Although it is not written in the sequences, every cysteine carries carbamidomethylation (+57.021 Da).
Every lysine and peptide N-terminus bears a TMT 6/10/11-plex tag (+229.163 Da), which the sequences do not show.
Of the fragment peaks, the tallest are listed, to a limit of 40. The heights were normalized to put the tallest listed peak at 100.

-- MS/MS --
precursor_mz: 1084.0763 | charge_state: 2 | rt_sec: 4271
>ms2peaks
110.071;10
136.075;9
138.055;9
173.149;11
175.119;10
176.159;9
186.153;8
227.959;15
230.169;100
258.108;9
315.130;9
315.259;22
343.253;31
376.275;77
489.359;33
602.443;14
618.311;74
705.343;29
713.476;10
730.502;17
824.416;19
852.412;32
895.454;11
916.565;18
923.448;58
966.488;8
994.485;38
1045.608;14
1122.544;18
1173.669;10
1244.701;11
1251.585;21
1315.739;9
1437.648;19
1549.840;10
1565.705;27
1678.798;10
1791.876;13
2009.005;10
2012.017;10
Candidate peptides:
#1 LCDSFAAQEGEQIIK [almost certain, 99%]
Modified residues: only the fixed ones
Calculated mass: 2166.1397 Da
Precursor error: -0.7 ppm
Matched intensity: 89%
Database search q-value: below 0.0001
Source protein: Probable ATP-dependent RNA helicase DDX56 (Ddx56, Q9VRI0)
Species: Drosophila melanogaster
Observed mass: 2166.138 Da
Stretches of unproven order: C2-D3, G10-E11
Ions assigned:
230.169,whole tag
376.275,y_1
618.311,b_3
923.448,b_6
994.485,b_7
489.359,y_2
852.412,b_5
343.253,b_1
705.343,b_4
1565.705,b_12
315.259,a_1
1251.585,b_9
1437.648,b_11
824.416,y_13-NH3++
1122.544,b_8
916.565,y_6
730.502,y_4
1045.608,y_7
602.443,y_3
1791.876,b_14
1244.701,y_9
895.454,a_6
1678.798,b_13
1173.669,y_8
713.476,y_4-NH3
1549.840,y_12
315.130,int(QEG)
1315.739,y_10
258.108,int(QE)
966.488,a_7

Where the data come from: Sample species: Drosophila melanogaster. Sample details: material: embryos; time: 18-24 h after egg laying; extract: anti-HA immunoprecipitation; mixed conditions: BRWD3-HA IP and Oregon-R control IP, 3 replicates each. Proteolysis was carried out with trypsin. Instrument: Orbitrap Fusion, HCD.